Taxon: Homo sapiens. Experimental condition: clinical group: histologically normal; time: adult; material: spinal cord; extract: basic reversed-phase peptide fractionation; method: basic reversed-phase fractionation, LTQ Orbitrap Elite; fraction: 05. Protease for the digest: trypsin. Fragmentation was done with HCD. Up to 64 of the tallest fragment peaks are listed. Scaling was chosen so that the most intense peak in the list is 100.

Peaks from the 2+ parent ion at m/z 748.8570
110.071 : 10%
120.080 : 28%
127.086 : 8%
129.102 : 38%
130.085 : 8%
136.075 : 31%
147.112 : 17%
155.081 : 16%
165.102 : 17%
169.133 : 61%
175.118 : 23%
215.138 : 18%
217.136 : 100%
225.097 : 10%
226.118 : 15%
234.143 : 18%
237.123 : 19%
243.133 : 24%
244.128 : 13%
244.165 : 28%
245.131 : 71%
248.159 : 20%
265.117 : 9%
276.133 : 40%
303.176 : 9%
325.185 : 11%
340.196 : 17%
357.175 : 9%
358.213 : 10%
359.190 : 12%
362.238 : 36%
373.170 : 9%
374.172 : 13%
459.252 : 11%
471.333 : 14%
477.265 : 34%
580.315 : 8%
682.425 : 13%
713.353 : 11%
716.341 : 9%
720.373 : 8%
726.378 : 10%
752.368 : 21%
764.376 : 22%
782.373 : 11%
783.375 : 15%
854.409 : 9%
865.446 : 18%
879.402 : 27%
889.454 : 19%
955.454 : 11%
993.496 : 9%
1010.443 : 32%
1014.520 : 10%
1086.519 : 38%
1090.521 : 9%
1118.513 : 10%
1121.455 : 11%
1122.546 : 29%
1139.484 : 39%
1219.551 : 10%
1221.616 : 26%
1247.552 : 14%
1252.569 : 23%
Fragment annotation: 147.112 -> y1 +K | 234.143 -> y2 +S | 362.238 -> y3 +K | 477.265 -> y4 +N(+0.98) | 764.376 -> y7 +GTE | 879.402 -> y8 +D | 1010.443 -> y9 +M | 1139.484 -> y10 +E | 1252.569 -> y11 +I | 245.131 -> b2 +LM | 358.213 -> b3 +I | 129.102 -> y1-18 | 130.085 -> y1-17 | 459.252 -> y4-18 | 217.136 -> a2 | 373.170 -> internal-EN(+0.98)K | 374.172 -> internal-MIE
ID: LMIEMDGTEN(+0.98)KSK (confidence 90%)
PTMs: deamidation on N10
Elemental formula: C61H105N15O24S2
Precursor mass error: +6.4 ppm
Observed mass: 1495.699 Da